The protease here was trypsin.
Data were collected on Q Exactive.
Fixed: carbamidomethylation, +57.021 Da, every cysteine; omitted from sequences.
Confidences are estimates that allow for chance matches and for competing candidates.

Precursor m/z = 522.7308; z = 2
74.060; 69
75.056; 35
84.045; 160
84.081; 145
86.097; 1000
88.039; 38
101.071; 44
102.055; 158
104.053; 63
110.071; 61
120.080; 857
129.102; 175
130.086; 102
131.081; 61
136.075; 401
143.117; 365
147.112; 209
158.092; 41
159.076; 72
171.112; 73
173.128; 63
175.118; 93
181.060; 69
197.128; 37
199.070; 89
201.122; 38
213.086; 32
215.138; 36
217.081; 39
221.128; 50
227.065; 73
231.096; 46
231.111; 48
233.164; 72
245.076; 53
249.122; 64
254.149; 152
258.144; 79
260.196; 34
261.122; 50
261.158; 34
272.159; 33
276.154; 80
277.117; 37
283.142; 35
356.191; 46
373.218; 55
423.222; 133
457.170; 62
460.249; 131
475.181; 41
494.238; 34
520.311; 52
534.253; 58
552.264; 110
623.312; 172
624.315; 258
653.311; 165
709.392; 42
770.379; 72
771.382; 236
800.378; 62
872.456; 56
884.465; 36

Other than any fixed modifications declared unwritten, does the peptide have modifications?
No, none.

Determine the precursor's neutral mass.
It comes to 1043.447 Da, via (m/z − 1.00728) × 2.

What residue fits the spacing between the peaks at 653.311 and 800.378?
A residue mass of 147.068, that of phenylalanine (F), matches the observed gap of 147.067.

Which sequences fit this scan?
EDFTEFEK (prob. 99%)

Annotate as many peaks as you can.
imm T at 74.06, imm E-H2O at 84.05, imm K-NH3 at 84.08, imm D at 88.04, a1 at 102.06, imm F at 120.08, y1-H2O at 129.10, y1-NH3 at 130.09, y1 at 147.11, a2 at 217.08, b2-H2O at 227.07, b2 at 245.08, y2-H2O at 258.14, y2 at 276.15, y3 at 423.22, b4-H2O at 475.18, y4-H2O at 534.25, y4 at 552.26, y5 at 653.31, y6 at 800.38
Probable second peptide in the scan: ASLFYSPTR/2 at m/z 521.27, with b2 at 159.08, y1 at 175.12, b3 at 272.16, y3 at 373.22, y4 at 460.25, y5 at 623.31, y6 at 770.38